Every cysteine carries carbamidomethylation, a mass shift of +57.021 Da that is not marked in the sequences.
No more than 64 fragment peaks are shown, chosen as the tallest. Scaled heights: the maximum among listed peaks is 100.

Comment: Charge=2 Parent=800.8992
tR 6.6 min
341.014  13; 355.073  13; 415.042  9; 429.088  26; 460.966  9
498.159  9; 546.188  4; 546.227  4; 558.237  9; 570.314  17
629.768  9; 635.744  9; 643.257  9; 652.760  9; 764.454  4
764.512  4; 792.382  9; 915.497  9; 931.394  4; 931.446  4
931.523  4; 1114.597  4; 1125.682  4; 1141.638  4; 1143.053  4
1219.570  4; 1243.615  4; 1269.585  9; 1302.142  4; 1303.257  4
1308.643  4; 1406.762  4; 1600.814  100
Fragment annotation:
915.497: y8
1114.597: y10
1243.615: y11
558.237: b5
1269.585: b11
1308.643: b12-H2O
792.382: p-NH3 2+
Peptide call: (ac)-SVEEAQKQQAQGQK 90%
Molecular formula: C65H109N21O26
Calculated mass: 1599.7853 Da
Explained intensity: 14%
Order not shown by the fragments: S1-E3, K7-Q11, G12-K14

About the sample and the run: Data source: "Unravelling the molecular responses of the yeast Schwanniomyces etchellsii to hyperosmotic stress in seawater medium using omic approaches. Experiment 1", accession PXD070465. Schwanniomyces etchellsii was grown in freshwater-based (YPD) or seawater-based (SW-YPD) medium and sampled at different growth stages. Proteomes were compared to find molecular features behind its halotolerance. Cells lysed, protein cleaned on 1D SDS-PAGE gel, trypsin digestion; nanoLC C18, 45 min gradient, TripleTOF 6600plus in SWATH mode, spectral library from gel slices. Sample details: organism: Schwanniomyces etchellsii; strain: CECT 11406; material: yeast cells. For digestion, trypsin was used. Instrument | TripleTOF 6600+.